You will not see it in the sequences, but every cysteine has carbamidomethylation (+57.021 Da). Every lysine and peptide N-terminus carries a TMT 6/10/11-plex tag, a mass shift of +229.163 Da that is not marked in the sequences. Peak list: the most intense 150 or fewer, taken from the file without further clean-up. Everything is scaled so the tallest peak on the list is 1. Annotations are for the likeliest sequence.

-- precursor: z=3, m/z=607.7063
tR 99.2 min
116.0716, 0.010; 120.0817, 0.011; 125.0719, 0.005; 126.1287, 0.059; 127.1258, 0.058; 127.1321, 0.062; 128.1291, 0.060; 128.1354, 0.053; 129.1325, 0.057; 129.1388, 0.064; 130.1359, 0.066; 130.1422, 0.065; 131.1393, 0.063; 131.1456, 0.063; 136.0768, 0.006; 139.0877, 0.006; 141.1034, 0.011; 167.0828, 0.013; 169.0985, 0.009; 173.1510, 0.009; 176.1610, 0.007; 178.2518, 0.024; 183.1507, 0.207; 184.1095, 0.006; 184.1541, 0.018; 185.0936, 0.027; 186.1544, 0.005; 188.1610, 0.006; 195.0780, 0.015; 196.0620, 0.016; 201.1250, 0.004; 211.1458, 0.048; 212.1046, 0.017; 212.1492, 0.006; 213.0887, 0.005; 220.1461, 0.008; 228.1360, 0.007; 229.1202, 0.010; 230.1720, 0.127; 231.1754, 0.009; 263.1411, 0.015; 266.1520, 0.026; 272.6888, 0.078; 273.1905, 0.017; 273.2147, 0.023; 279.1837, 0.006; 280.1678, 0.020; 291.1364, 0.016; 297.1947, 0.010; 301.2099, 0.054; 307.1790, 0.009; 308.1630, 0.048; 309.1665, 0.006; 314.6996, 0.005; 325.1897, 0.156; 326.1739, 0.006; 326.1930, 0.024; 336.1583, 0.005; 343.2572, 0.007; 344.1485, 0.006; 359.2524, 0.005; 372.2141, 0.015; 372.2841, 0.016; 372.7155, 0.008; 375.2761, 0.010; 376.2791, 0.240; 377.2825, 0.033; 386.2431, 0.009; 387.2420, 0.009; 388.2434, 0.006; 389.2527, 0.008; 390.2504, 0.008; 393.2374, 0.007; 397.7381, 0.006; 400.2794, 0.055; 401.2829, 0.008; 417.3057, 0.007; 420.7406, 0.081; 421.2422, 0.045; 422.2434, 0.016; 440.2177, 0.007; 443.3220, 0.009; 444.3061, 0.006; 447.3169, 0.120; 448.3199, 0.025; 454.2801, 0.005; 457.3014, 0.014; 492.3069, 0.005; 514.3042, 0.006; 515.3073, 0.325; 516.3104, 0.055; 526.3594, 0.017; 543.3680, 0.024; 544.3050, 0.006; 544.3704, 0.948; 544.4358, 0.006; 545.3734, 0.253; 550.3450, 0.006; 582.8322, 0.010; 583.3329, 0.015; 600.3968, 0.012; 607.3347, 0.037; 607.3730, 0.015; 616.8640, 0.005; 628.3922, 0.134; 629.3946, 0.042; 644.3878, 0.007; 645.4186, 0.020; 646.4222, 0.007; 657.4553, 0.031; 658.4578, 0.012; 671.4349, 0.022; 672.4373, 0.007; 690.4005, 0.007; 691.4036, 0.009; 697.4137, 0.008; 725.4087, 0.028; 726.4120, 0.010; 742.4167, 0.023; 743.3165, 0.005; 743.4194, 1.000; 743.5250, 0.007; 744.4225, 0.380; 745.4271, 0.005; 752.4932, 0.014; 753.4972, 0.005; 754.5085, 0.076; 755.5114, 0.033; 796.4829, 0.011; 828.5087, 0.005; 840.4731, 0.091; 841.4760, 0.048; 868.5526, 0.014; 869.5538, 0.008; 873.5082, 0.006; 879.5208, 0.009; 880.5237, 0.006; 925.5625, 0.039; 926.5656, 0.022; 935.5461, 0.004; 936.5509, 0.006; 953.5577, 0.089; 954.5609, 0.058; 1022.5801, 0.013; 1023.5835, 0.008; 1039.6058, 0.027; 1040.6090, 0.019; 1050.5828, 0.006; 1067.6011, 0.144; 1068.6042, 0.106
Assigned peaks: 126.1287 [tag reporter], 127.1258 [tag reporter], 127.1321 [tag reporter], 128.1291 [tag reporter], 128.1354 [tag reporter], 129.1325 [tag reporter], 129.1388 [tag reporter], 130.1359 [tag reporter], 130.1422 [tag reporter], 131.1393 [tag reporter], 131.1456 [tag reporter], 141.1034 [internal PA-CO], 169.0985 [internal PA], 183.1507 [internal PI-CO], 184.1095 [internal NP-CO], 184.1541 [internal PI-CO 13C], 185.0936 [internal DP-CO], 201.1250 [internal DI-CO], 211.1458 [internal PI], 212.1046 [internal NP], 212.1492 [internal PI 13C], 213.0887 [internal DP], 228.1360 [internal IN], 229.1202 [internal DI], 230.1720 [intact tag], 231.1754 [intact tag 13C], 272.6888 [y3++], 273.1905 [y3++ 13C], 273.2147 [a1], 301.2099 [b1], 325.1897 [internal PIN], 326.1739 [internal IDP], 326.1930 [internal PIN 13C], 344.1485 [internal DID], 359.2524 [y1-NH3], 372.2841 [a2], 376.2791 [y1], 377.2825 [y1 13C], 400.2794 [b2], 401.2829 [b2 13C], 422.2434 [internal PINP], 440.2177 [internal DPIN], 447.3169 [y2], 448.3199 [y2 13C], 515.3073 [b3], 516.3104 [b3 13C], 526.3594 [y3-H2O], 544.3704 [y3], 545.3734 [y3 13C], 600.3968 [a4], 628.3922 [b4], 629.3946 [b4 13C], 657.4553 [y4], 658.4578 [y4 13C], 725.4087 [b5-H2O], 726.4120 [b5-H2O 13C], 743.4194 [b5], 744.4225 [b5 13C], 745.4271 [b5 13C2], 754.5085 [y5], 755.5114 [y5 13C], 840.4731 [b6], 841.4760 [b6 13C], 868.5526 [y6], 869.5538 [y6 13C], 925.5625 [a7], 926.5656 [a7 13C], 935.5461 [b7-H2O], 953.5577 [b7], 954.5609 [b7 13C], 1039.6058 [a8], 1040.6090 [a8 13C], 1050.5828 [b8-NH3], 1067.6011 [b8], 1068.6042 [b8 13C]
Suggested sequence: AVDIDPINPIPAK [99%]
Precursor mass error: +8.6 ppm

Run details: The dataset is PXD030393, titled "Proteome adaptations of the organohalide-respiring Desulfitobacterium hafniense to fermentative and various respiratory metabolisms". Sample species: Desulfitobacterium hafniense DCB-2. Conditions of this sample: strain: DCB-2; material: cells; extract: OFF-Gel peptide fraction; fraction: 01. Enzymatic digestion was performed using trypsin. Peptides were fragmented with HCD and the spectra were recorded on Orbitrap Fusion Lumos.